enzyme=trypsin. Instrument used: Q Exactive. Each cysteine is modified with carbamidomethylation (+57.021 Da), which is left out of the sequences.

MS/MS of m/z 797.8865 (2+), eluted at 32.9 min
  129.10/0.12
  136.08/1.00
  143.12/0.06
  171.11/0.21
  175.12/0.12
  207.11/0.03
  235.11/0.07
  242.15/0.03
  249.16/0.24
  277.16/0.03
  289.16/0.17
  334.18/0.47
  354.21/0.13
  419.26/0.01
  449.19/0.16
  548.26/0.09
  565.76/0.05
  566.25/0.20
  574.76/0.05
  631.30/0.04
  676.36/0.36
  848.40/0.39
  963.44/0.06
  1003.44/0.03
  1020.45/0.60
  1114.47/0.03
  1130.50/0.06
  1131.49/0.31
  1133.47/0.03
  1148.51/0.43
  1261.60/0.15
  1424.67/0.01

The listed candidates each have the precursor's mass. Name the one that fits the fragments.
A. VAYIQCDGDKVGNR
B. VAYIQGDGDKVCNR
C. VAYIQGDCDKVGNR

Select B (VAYIQGDGDKVCNR).

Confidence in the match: 99%
Fragment ions: 136.08 -> immonium Y | 1020.45 -> y9 | 334.18 -> b3 | 1148.51 -> y10 | 848.40 -> y7 | 676.36 -> y5 | 1131.49 -> y10-NH3 | 249.16 -> internal-YI-CO | 171.11 -> b2 | 566.25 -> y10-NH3 2+ | 449.19 -> y3 | 1261.60 -> y11 | 175.12 -> y1 | 548.26 -> y4 | 235.11 -> internal-AY | 1130.50 -> y10-H2O | 143.12 -> a2 | 963.44 -> y8 | 565.76 -> y10-H2O 2+ | 574.76 -> y10 2+ | 631.30 -> y11 2+ | 207.11 -> internal-AY-CO | 242.15 -> internal-IQ | 277.16 -> internal-YI | 1424.67 -> y12